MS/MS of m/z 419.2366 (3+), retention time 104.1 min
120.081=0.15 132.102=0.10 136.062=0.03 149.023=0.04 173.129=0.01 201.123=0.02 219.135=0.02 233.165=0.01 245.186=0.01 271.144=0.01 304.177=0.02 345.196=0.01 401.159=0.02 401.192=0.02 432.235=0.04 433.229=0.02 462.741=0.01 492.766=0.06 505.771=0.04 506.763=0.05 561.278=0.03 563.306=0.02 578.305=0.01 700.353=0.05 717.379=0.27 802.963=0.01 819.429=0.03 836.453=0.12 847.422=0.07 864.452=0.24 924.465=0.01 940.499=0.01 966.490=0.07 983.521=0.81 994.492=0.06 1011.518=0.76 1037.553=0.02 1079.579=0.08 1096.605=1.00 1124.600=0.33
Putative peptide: RFQERFFLL [very strong]
Mods: none
Elemental formula: C61H90N16O13
Mass error: +0.5 ppm
Matched intensity: 86%
Observed mass: 1254.688 Da
Residues the ladder does not order: R1-F2
Ion assignments:
- a8+, 1096.605
- a7+, 983.521
- b7+, 1011.518
- b8+, 1124.600
- b5+, 717.379
- b6+, 864.452
- imm(F), 120.081
- a6+, 836.453
- y1+, 132.102
- b6-NH3+, 847.422
- b7-NH3+, 994.492
- b5-NH3+, 700.353
- b3+, 432.235
- b4+, 561.278
- b2+, 304.177
- y2+, 245.186

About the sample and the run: The biological material was derived from Homo sapiens. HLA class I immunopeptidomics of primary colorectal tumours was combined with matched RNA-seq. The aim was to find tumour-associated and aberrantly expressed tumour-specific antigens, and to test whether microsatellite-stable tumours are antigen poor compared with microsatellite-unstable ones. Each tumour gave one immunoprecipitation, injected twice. Experimental condition: material: primary tumor tissue (large intestine); clinical group: colorectal adenocarcinoma; extract: HLA class I peptides (W6/32 immunoprecipitation). No enzymatic digestion preceded the measurement of these peptides. MS/MS acquired on Orbitrap Ascend.